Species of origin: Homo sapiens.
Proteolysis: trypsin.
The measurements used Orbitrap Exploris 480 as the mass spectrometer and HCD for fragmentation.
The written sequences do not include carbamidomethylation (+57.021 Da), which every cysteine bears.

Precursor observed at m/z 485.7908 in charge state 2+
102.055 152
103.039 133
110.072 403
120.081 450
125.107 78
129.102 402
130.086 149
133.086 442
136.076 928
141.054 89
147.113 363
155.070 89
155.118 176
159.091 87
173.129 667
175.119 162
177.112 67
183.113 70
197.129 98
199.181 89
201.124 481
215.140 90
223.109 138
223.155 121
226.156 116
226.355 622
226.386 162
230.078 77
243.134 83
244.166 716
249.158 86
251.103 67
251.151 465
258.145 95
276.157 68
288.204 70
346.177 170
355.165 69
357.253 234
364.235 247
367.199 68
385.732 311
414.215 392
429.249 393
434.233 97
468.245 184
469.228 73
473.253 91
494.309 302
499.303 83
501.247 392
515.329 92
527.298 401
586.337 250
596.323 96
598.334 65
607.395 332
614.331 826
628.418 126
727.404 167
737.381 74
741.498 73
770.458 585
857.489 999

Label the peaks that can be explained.
147.11 (y1 +K), 244.17 (y2 +P), 357.25 (y3 +L), 494.31 (y4 +H), 607.40 (y5 +L), 770.46 (y6 +Y), 385.73 (y6 2+), 857.49 (y7 +S), 429.25 (y7 2+), 201.12 (b2 +LS), 614.33 (b5 +YLH), 129.10 (y1-H2O), 130.09 (y1-NH3), 226.16 (y2-H2O), 183.11 (b2-H2O), 346.18 (b3-H2O), 596.32 (b5-H2O), 173.13 (a2), 586.34 (a5), 223.11 (SY-CO internal), 223.16 (LH-CO internal), 251.10 (SY internal), 251.15 (LH internal), 364.24 (LHL internal), 414.22 (YLH internal), 501.25 (SYLH internal), 527.30 (YLHL internal), 110.07 (imm(H)), 136.08 (imm(Y))

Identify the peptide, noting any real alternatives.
{"LSYLHLPK": "near certain, 99%"}

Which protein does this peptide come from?
NEDD4-binding protein 3 (N4BP3, O15049), residues 56 to 63.

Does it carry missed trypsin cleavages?
Zero missed sites.